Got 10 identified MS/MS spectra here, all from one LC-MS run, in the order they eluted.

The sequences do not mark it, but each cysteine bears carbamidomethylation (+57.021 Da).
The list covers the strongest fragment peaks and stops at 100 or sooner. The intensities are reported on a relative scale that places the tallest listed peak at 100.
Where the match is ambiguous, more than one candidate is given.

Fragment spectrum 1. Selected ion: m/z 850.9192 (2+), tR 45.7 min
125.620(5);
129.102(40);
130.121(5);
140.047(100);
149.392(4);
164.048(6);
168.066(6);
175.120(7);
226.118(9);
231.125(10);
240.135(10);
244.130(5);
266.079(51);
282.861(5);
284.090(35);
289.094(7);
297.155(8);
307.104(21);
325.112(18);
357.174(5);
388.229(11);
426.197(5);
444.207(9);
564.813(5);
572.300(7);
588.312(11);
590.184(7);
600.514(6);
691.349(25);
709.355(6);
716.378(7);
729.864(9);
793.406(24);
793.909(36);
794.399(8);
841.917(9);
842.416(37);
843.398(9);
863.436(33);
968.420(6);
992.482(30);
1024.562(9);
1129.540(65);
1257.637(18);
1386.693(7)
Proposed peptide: DKAEKHEFQAEVNR
Confidence: 99%
Fragment matches: y1 = 175.120; y3 = 388.229; y5 = 588.312; y6 = 716.378; y7 = 863.436; y8 = 992.482; y9 = 1129.540; y10 = 1257.637; y11 = 1386.693; y13++ = 793.406; b2 = 244.130; b4 = 444.207; b5 = 572.300; b6 = 709.355; b2-H2O = 226.118; b3-H2O = 297.155; b4-H2O = 426.197; b6-H2O = 691.349; p-H2O++ = 841.917; p-NH3++ = 842.416; y13++ isotope = 793.909

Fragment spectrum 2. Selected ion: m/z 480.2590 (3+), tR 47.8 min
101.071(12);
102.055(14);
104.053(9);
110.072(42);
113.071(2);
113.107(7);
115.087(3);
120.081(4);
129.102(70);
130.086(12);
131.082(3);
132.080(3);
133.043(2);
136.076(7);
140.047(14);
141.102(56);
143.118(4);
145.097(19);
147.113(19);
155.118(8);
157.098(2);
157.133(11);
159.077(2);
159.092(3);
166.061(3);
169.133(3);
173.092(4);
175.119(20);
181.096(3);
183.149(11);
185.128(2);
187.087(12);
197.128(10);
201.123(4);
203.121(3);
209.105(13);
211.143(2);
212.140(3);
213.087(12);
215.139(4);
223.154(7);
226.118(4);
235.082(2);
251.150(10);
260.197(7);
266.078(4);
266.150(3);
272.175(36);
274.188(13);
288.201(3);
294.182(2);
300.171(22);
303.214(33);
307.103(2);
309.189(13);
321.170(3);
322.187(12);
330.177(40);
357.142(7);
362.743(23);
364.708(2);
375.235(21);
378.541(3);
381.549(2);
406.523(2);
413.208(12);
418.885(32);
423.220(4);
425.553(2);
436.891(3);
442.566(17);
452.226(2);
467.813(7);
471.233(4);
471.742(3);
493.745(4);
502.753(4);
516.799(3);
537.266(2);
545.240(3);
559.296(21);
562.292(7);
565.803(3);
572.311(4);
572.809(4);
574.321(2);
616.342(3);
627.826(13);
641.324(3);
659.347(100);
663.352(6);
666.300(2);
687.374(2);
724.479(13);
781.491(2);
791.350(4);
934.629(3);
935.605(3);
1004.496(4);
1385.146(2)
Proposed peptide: IAHLEEENKSLR
Confidence: 99%
Fragment matches: y1 = 175.119; y2 = 288.201; y3 = 375.235; y5++ = 309.189; y8 = 1004.496; y8++ = 502.753; y9++ = 559.296; y10++ = 627.826; y10+++ = 418.885; y11++ = 663.352; y11+++ = 442.566; b2 = 185.128; b3 = 322.187; y6-H2O++ = 364.708; y8-H2O++ = 493.745; a2 = 157.133; imm E = 102.055; imm H = 110.072

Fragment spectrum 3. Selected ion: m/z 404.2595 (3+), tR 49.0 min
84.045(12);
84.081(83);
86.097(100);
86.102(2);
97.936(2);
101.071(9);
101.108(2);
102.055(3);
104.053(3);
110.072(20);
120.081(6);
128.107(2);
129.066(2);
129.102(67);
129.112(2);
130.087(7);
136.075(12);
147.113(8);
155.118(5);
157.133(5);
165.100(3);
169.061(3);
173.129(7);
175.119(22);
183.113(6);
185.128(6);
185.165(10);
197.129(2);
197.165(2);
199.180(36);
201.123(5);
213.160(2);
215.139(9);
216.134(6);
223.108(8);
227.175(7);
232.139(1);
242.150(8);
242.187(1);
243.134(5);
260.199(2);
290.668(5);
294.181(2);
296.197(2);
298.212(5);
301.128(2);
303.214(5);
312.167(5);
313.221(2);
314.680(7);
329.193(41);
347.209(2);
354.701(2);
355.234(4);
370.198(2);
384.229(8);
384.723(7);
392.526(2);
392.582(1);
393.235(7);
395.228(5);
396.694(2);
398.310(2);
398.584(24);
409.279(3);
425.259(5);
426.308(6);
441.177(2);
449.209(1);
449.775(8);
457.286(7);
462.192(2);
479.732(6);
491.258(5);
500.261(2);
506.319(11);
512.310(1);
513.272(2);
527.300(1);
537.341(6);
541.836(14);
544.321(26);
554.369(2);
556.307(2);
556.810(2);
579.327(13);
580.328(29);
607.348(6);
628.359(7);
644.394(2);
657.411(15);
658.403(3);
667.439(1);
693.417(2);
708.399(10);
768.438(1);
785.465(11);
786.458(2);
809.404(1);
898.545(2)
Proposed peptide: KALIQLSKPGR
Confidence: 99%
Fragment matches: y1 = 175.119; y2 = 232.139; y3 = 329.193; y3++ = 165.100; y4 = 457.286; y5 = 544.321; y6 = 657.411; y7 = 785.465; y7++ = 393.235; y8 = 898.545; y8++ = 449.775; y9++ = 506.319; y10++ = 541.836; b3 = 313.221; b4 = 426.308; b5 = 554.369; b6 = 667.439; y3-NH3 = 312.167; y5-NH3 = 527.300; y7-NH3 = 768.438; y7-H2O++ = 384.229; y7-NH3++ = 384.723; b2-NH3 = 183.113; b3-NH3 = 296.197; b4-NH3 = 409.279; b5-NH3 = 537.341; a1 = 101.108; a4 = 398.310; p-NH3+++ = 398.584; int. ALI = 298.212; int. LIQ = 355.234; imm Q-NH3 = 84.045; imm K-NH3 = 84.081; imm L/I = 86.097; imm Q = 101.071; imm R = 129.112

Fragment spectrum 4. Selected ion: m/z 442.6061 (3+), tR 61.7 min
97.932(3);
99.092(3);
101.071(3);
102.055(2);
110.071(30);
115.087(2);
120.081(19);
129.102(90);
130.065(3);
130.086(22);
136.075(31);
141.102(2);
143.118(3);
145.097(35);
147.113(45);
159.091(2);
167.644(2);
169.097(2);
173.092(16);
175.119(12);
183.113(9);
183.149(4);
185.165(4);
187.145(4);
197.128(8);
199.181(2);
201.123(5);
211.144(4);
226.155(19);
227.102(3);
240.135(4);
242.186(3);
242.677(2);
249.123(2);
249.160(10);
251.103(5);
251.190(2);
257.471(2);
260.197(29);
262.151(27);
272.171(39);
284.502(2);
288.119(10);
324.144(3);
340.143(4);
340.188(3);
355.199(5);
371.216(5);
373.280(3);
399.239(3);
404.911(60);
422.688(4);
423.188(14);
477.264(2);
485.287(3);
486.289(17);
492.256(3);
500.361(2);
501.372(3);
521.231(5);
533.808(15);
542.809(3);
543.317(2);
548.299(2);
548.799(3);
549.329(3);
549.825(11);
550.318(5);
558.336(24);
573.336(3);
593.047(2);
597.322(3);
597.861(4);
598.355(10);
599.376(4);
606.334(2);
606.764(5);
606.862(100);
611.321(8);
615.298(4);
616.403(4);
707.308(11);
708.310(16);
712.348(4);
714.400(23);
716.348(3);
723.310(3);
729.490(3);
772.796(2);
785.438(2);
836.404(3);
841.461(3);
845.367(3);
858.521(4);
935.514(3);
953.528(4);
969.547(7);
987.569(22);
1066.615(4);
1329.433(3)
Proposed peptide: IPKEELDKILK
Confidence: 99%
Fragment matches: y1 = 147.113; y2 = 260.197; y3 = 373.280; y3++ = 187.145; y4 = 501.372; y4++ = 251.190; y5 = 616.403; y6 = 729.490; y7 = 858.521; y8 = 987.569; y9++ = 558.336; y10++ = 606.862; y10+++ = 404.911; b2 = 211.144; b5 = 597.322; b8 = 953.528; b8++ = 477.264; b9 = 1066.615; b9++ = 533.808; y1-H2O = 129.102; y1-NH3 = 130.086; y2-H2O = 242.186; y4-NH3++ = 242.677; y5-NH3 = 599.376; y8-H2O++ = 485.287; y9-H2O++ = 549.329; y9-NH3++ = 549.825; y10-H2O++ = 597.861; y10-NH3++ = 598.355; b8-H2O = 935.514; a2 = 183.149; int. PKE = 355.199; int. PKEELD = 712.348; imm E = 102.055

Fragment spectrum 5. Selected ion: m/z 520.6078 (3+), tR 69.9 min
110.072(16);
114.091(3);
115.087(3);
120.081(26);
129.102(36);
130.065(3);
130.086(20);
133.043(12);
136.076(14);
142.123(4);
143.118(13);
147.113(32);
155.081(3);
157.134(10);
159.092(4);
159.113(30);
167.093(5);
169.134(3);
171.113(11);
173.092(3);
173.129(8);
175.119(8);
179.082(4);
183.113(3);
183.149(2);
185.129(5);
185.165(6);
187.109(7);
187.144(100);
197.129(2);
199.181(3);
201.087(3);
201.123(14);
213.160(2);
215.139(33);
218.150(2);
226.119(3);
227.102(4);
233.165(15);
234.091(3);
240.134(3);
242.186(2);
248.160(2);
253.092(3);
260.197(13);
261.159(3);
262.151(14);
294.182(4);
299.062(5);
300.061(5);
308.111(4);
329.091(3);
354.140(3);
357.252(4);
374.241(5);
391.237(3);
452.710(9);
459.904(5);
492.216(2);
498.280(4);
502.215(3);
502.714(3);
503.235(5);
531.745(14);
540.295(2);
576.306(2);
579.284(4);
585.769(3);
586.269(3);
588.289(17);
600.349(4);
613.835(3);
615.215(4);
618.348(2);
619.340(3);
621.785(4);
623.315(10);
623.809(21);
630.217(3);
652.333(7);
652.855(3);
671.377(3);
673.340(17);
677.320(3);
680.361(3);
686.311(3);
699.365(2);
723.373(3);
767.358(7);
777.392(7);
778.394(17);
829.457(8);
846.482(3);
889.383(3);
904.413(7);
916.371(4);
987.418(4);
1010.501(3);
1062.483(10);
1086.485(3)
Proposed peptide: TLVAIGTHDYDNIK
Confidence: 99%
Fragment matches: y1 = 147.113; y2 = 260.197; y3 = 374.241; y5 = 652.333; y6 = 767.358; y7 = 904.413; y7++ = 452.710; y8++ = 503.235; y9 = 1062.483; y9++ = 531.745; y10++ = 588.289; y11++ = 623.809; y12++ = 673.340; b2 = 215.139; y1-H2O = 129.102; y1-NH3 = 130.086; y2-H2O = 242.186; y10-H2O++ = 579.284; b2-H2O = 197.129; a2 = 187.144; int. VA-CO = 143.118; int. AI-CO = 157.134; int. VA = 171.113; int. AI = 185.129; int. LV-CO = 185.165; int. LV = 213.160; int. HD = 253.092; int. THD = 354.140; imm H = 110.072; imm Y = 136.076

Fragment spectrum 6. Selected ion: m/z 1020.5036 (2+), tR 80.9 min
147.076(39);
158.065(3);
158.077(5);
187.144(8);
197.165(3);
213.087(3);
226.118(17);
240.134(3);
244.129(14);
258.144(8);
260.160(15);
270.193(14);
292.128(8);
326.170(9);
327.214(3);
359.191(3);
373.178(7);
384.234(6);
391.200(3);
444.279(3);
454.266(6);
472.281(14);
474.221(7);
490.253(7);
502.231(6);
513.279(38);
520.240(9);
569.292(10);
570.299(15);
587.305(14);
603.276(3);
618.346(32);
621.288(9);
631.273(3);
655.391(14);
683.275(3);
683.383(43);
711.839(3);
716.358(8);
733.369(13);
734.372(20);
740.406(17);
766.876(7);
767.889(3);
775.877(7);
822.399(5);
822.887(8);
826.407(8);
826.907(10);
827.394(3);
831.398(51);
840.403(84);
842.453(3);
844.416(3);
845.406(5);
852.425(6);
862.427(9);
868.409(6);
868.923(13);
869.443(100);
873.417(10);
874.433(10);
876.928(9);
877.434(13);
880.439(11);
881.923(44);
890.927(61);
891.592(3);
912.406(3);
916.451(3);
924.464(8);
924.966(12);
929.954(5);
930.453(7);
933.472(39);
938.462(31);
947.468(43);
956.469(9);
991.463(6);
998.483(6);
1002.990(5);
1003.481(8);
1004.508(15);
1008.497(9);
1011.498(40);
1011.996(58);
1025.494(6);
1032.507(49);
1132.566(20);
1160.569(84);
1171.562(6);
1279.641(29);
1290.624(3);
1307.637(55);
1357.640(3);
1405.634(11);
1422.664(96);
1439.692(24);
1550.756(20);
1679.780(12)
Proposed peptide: RLGGEGLGEYQFDKETLQ
Confidence: 99%
Fragment matches: y1 = 147.076; y2 = 260.160; y4 = 490.253; y5 = 618.346; y6 = 733.369; y7 = 880.439; y8 = 1008.497; y9 = 1171.562; b2 = 270.193; b3 = 327.214; b4 = 384.234; b5 = 513.279; b6 = 570.299; b7 = 683.383; b8 = 740.406; b9 = 869.443; b10 = 1032.507; b11 = 1160.569; b12 = 1307.637; b13 = 1422.664; b13++ = 711.839; b14 = 1550.756; b14++ = 775.877; b15++ = 840.403; b16++ = 890.927; b17++ = 947.468; y7-H2O = 862.427; y8-NH3 = 991.463; b9-NH3 = 852.425; b13-NH3 = 1405.634; b14-H2O++ = 766.876; b15-H2O++ = 831.398; b16-H2O++ = 881.923; b17-H2O++ = 938.462; a7 = 655.391; a11 = 1132.566; a12 = 1279.641; p-H2O++ = 1011.498; p-NH3++ = 1011.996; int. KE-H2O = 240.134; int. DK = 244.129; int. KE = 258.144; int. YQ = 292.128; int. KET = 359.191; int. FDK = 391.200; int. DKET = 474.221; int. FDKE = 520.240

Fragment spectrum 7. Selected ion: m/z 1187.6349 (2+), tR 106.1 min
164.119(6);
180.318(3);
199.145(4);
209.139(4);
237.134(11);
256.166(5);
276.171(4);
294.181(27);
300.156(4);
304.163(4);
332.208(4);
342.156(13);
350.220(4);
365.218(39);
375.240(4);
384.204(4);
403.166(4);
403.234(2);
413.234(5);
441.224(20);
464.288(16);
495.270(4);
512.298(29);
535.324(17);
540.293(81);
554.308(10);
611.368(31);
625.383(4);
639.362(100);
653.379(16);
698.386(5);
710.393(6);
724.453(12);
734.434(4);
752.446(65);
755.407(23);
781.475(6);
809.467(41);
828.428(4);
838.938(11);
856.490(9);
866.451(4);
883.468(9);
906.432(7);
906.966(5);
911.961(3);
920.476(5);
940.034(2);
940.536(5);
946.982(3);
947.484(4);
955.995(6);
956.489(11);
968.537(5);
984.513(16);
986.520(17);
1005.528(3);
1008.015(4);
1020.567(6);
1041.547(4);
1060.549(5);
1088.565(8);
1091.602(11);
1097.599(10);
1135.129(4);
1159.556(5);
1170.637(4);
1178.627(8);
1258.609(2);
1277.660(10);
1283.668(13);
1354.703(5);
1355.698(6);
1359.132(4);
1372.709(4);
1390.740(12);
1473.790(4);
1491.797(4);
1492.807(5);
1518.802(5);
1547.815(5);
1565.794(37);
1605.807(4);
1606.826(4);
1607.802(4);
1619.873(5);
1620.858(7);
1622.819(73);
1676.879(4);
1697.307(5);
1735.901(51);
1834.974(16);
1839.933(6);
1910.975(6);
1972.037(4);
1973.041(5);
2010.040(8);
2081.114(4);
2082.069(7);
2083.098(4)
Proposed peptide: VVGFHVLGPNAGEITQGYAVAFK
Confidence: 99%
Fragment matches: y2 = 294.181; y3 = 365.218; y4 = 464.288; y5 = 535.324; y6 = 698.386; y7 = 755.407; y8 = 883.468; y9 = 984.513; y10 = 1097.599; y12 = 1283.668; y13 = 1354.703; y15 = 1565.794; y16 = 1622.819; y17 = 1735.901; y18 = 1834.974; y19 = 1972.037; y19++ = 986.520; y21++ = 1088.565; b2 = 199.145; b3 = 256.166; b4 = 403.234; b5 = 540.293; b6 = 639.362; b7 = 752.446; b8 = 809.467; b10 = 1020.567; b11 = 1091.602; b13 = 1277.660; b14 = 1390.740; b15 = 1491.797; b17 = 1676.879; b17++ = 838.938; b18 = 1839.933; b18++ = 920.476; b19 = 1910.975; b19++ = 955.995; b20 = 2010.040; b20++ = 1005.528; y2-H2O = 276.171; y8-NH3 = 866.451; y16-NH3 = 1605.807; b7-H2O = 734.434; b15-H2O = 1473.790; b18-NH3++ = 911.961; b19-H2O++ = 946.982; b19-NH3++ = 947.484; a4 = 375.240; a5 = 512.298; a6 = 611.368; a7 = 724.453; a8 = 781.475; p-H2O++ = 1178.627; int. HV-CO = 209.139; int. HV = 237.134; int. GEI = 300.156; int. VGF = 304.163; int. GFH = 342.156; int. HVL = 350.220; int. FHV = 384.204; int. VGFH = 441.224; b19++ isotope = 956.489; y13 isotope = 1355.698; b15 isotope = 1492.807; y19 isotope = 1973.041

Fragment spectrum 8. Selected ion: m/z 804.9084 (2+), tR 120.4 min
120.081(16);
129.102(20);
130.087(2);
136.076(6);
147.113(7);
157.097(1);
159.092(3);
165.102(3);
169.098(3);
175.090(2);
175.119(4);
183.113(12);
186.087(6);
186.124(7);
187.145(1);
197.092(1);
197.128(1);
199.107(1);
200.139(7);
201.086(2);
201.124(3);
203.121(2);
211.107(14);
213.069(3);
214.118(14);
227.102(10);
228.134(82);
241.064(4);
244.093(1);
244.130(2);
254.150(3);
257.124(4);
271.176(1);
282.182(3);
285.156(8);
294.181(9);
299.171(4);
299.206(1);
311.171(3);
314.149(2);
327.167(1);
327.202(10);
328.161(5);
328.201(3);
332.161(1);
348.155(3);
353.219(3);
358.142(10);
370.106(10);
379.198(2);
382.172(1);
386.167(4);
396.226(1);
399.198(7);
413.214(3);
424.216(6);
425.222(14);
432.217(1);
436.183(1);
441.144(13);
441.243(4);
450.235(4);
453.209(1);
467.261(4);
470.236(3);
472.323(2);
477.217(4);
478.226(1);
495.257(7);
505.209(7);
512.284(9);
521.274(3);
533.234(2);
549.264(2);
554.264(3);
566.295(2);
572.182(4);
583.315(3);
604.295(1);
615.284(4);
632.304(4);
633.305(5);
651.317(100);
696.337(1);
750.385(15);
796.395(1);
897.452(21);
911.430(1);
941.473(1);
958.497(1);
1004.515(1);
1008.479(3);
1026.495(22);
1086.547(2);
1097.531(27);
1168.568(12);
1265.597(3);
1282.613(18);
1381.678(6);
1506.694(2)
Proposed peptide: LNVNAAEFVPEMFK
Confidence: 99%
Fragment matches: y1 = 147.113; y2 = 294.181; y3 = 425.222; y4 = 554.264; y5 = 651.317; y6 = 750.385; y7 = 897.452; y8 = 1026.495; y9 = 1097.531; y9++ = 549.264; y10 = 1168.568; y11 = 1282.613; y12 = 1381.678; b2 = 228.134; b3 = 327.202; b4 = 441.243; b5 = 512.284; b6 = 583.315; b9 = 958.497; y1-H2O = 129.102; y1-NH3 = 130.087; y5-H2O = 633.305; y8-H2O = 1008.479; b2-NH3 = 211.107; b4-NH3 = 424.216; b5-NH3 = 495.257; b6-NH3 = 566.295; b9-NH3 = 941.473; a2 = 200.139; a3 = 299.206; p-NH3++ = 796.395; int. NA = 186.087; int. NV-CO = 186.124; int. VP = 197.128; int. PE-CO = 199.107; int. AE = 201.086; int. NV = 214.118; int. PE = 227.102; int. NAA = 257.124; int. VNA = 285.156; int. NVN = 328.161; int. AEF = 348.155; int. PEM = 358.142; int. NAAE = 386.167; int. NVNA = 399.198; int. PEMF = 505.209; imm F = 120.081

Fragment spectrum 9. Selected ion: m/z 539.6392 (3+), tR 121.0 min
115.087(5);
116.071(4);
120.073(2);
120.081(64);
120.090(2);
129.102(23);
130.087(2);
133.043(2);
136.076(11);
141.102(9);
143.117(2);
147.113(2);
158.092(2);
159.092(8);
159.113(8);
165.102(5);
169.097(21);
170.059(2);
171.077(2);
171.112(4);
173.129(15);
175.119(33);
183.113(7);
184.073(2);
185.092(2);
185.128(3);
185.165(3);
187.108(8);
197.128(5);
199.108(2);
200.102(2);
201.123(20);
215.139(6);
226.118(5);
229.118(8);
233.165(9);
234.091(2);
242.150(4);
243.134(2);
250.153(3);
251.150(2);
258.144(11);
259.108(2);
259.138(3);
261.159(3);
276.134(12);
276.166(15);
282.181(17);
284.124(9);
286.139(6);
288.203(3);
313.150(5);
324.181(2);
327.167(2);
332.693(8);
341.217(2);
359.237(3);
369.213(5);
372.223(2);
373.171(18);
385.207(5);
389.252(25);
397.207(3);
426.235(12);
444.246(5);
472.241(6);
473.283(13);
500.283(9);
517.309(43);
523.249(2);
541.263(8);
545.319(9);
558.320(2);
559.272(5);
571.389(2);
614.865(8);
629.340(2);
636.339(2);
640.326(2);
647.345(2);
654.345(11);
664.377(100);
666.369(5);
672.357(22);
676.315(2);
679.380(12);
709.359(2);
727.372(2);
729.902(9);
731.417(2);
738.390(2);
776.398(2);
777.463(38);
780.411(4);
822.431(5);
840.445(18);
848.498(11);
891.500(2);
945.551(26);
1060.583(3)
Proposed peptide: ISVSGLDPAIFQLTR
Confidence: 99%
Fragment matches: y1 = 175.119; y2 = 276.166; y3 = 389.252; y4 = 517.309; y5 = 664.377; y5++ = 332.693; y6 = 777.463; y7 = 848.498; y8 = 945.551; y8++ = 473.283; y9 = 1060.583; b2 = 201.123; b5 = 444.246; b7 = 672.357; b9 = 840.445; y1-NH3 = 158.092; y2-NH3 = 259.138; y3-NH3 = 372.223; y4-NH3 = 500.283; y4-H2O++ = 250.153; y5-NH3 = 647.345; y5-NH3++ = 324.181; b2-H2O = 183.113; b3-H2O = 282.181; b4-H2O = 369.213; b5-H2O = 426.235; b7-H2O = 654.345; b9-H2O = 822.431; a2 = 173.129; int. PA-CO = 141.102; int. GL-CO = 143.117; int. SV-CO = 159.113; int. PA = 169.097; int. GL = 171.112; int. AI = 185.128; int. SV = 187.108; int. LT-H2O = 197.128; int. LT = 215.139; int. LD = 229.118; int. IF-CO = 233.165; int. QL = 242.150; int. SGL = 258.144; int. IF = 261.159; int. FQ = 276.134; int. DPA = 284.124; int. GLD = 286.139; int. SGLD = 373.171; int. LDPA = 397.207; imm F = 120.081

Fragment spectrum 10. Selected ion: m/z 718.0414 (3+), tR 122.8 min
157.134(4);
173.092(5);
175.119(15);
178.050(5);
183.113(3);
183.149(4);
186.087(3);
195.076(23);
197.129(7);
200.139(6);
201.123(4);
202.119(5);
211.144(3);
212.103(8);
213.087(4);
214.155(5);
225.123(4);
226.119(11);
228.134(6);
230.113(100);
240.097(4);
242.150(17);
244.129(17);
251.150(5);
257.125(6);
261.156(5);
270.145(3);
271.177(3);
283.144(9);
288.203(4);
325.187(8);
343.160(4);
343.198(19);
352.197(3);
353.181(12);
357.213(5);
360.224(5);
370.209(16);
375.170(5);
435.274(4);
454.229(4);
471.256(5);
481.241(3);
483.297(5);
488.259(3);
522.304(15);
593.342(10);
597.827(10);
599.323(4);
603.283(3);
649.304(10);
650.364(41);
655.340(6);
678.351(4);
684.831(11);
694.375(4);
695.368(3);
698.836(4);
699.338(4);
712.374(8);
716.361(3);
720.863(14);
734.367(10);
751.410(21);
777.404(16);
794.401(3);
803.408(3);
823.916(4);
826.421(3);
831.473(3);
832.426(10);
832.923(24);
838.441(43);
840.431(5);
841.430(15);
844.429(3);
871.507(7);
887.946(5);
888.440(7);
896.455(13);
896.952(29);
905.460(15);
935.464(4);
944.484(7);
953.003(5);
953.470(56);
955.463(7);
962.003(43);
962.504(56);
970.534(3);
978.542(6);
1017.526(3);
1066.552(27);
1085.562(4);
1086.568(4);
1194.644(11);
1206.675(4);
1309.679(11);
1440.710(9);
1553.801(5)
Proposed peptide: TQLQQLMDKLDSTGASFIR
Confidence: 99%
Fragment matches: y1 = 175.119; y2 = 288.203; y3 = 435.274; y4 = 522.304; y5 = 593.342; y6 = 650.364; y7 = 751.410; y8 = 838.441; y9 = 953.470; y10 = 1066.552; y11 = 1194.644; y11++ = 597.827; y12 = 1309.679; y12++ = 655.340; y13 = 1440.710; y13++ = 720.863; y14 = 1553.801; y14++ = 777.404; y15++ = 841.430; y16++ = 905.460; y17++ = 962.003; b2 = 230.113; b3 = 343.198; b4 = 471.256; b9 = 1086.568; y2-NH3 = 271.177; y9-H2O = 935.464; y15-H2O++ = 832.426; y15-NH3++ = 832.923; y16-H2O++ = 896.455; y16-NH3++ = 896.952; y17-H2O++ = 953.003; y18-NH3++ = 1017.526; b2-H2O = 212.103; b2-NH3 = 213.087; b3-H2O = 325.187; b4-NH3 = 454.229; b6-NH3 = 695.368; b7-NH3 = 826.421; a2 = 202.119; int. QL-CO = 214.155; int. QL = 242.150; int. DK = 244.129; int. QQ = 257.125; int. DKL = 357.213; int. QLQ = 370.209; int. MDK = 375.170; y17++ isotope = 962.504

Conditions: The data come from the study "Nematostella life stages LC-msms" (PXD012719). The sample under study is from Nematostella vectensis. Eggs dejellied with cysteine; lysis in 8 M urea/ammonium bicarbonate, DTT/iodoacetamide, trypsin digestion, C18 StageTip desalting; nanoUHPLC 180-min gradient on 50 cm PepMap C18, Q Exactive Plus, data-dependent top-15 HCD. The protease used was trypsin. Dissociation method: HCD.